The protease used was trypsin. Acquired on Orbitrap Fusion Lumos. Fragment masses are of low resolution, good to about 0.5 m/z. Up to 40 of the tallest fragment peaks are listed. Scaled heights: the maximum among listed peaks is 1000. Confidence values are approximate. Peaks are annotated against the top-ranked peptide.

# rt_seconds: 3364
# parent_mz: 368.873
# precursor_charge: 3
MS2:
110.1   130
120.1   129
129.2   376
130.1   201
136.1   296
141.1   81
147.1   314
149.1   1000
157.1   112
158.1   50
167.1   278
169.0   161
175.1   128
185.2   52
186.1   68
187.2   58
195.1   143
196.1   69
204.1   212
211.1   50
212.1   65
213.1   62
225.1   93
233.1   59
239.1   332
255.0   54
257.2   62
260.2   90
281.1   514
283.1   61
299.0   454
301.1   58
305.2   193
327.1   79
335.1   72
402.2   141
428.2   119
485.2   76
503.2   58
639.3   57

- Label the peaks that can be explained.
  - y1 +K, 147.1
- y2 +G, 204.1
- y3 +T, 305.2
- b2 +TH, 239.1
- b2++, 120.1
- b3 +Y, 402.2
- b4 +T, 503.2
- y1-H2O, 129.2
- y2-H2O, 186.1
- b4-H2O, 485.2
- a2, 211.1
- imm(H), 110.1
- imm(Y), 136.1

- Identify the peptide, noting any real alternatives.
  THYTLALTGK
Certainty: 99%

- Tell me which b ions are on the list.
  b2, b3 and b4.

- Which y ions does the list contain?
  y1, y2 and y3.

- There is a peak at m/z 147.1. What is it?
  m/z 147.1 is y1: the last residue (K), charge 1+.